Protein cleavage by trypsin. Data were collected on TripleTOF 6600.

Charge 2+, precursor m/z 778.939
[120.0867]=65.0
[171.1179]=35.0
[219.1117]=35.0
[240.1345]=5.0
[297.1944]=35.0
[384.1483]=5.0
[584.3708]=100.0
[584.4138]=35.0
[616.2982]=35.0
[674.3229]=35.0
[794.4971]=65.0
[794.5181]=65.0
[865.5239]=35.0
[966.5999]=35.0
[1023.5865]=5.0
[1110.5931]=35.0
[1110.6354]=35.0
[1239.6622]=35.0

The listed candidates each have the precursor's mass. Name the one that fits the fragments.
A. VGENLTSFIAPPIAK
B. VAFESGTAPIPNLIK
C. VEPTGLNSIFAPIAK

B fits best. Ion types: b and y; matched: 0 for A, 8 for B and 0 for C.

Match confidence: 99%
Annotation:
584.3708	y5
794.5181	y7
171.1179	b2
219.1117	int(AF)
674.3229	b7-H2O
865.5239	y8
966.5999	y9
1110.6354	y11
1239.6622	y12
1023.5865	y10